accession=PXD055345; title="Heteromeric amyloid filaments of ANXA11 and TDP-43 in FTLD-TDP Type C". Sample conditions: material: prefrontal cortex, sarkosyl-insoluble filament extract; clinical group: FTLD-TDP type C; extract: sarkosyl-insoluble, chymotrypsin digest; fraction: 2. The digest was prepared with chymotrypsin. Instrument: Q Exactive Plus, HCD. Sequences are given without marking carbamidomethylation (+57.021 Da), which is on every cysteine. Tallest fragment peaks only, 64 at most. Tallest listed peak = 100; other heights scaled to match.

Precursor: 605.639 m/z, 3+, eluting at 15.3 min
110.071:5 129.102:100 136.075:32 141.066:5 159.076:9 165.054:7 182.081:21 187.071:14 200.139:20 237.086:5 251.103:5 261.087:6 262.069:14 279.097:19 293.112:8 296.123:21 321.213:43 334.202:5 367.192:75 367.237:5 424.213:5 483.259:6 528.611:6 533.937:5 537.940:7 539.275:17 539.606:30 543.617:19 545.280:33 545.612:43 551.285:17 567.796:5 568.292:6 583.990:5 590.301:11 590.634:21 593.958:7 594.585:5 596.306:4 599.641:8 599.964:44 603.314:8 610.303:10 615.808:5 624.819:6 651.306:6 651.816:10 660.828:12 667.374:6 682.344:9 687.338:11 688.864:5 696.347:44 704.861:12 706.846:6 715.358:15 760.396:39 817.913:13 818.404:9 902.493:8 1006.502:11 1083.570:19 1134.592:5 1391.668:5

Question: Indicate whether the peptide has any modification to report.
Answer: No, there is none to report.

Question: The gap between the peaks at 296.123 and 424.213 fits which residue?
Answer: Between the peaks lies a gap of 128.090, matching lysine (K), for which the residue mass is 128.095.

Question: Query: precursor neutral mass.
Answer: (m/z − 1.00728) × 3 = 1813.895 Da.

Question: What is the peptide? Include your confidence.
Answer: GEAKKAARDYETAKNY (prob. 0.99)

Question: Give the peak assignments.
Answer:
599.964: p-NH3+++
696.347: b(13)++
760.396: b(14)++
136.075: immonium Y
182.081: y(1)
296.123: y(2)
543.617: y(14)+++
279.097: y(2)-NH3
715.358: y(12)++
187.071: b(2)
660.828: b(12)++
687.338: b(13)-H2O++
610.303: b(11)++
651.816: b(12)-H2O++
159.076: a(2)
599.641: p-H2O+++
651.306: y(11)++
706.846: y(12)-NH3++
424.213: y(3)
1391.668: b(13)
596.306: y(5)